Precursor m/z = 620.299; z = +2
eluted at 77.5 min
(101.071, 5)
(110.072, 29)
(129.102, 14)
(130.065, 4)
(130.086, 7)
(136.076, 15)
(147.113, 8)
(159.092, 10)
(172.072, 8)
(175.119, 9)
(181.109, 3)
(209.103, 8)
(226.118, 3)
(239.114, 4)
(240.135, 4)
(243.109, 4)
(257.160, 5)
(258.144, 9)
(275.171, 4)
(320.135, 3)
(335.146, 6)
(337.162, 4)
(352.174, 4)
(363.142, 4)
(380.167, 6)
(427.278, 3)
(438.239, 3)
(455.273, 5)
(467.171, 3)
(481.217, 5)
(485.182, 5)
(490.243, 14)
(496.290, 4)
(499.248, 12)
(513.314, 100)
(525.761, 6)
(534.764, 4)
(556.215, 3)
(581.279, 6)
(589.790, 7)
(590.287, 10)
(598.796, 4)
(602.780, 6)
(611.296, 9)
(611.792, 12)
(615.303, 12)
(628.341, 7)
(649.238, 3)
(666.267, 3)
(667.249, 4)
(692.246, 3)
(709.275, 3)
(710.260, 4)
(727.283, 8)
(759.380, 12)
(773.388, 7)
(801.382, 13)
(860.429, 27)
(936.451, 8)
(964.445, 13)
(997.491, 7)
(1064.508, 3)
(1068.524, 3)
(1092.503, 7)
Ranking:
* [Carbamyl]-QAHTMDPQLR | high, 99%
PTMs: carbamylation on the N-terminus | Molecular formula: C50H82N18O17S | Calculated mass: 1238.5826 Da | Matched intensity: 60% | Bonds covered: 7 of 9 | Source protein: Fatty acid synthase (FASN, P49327) | Stretches of unproven order: P7-L9
Fragment assignments: y1 +R = 175.119, y4 +PQL = 513.314, y5 +D = 628.341, y6 +M = 759.380, y7 +T = 860.429, y8 +H = 997.491, y8^2+ = 499.248, y9 +A = 1068.524, y9^2+ = 534.764, b1 +[Carbamyl]-Q = 172.072, b2 +A = 243.109, b3 +H = 380.167, b4 +T = 481.217, b6 +MD = 727.283, y4-17 = 496.290, y8-18^2+ = 490.243, y9-18^2+ = 525.761, b3-17 = 363.142, b6-18 = 709.275, b6-17 = 710.260, a3 = 352.174, parent-18^2+ = 611.296, AH-28 internal = 181.109, AH internal = 209.103, PQ internal = 226.118, HT internal = 239.114, HTMD internal = 485.182, Imm-Q = 101.071, Imm-H = 110.072, parent-18^2+ iso1 = 611.792

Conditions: Organism(s): Homo sapiens. Recorded for this sample: material: cell line; strain: SNU119. Protein digestion was performed with trypsin. Fragmentation method: HCD.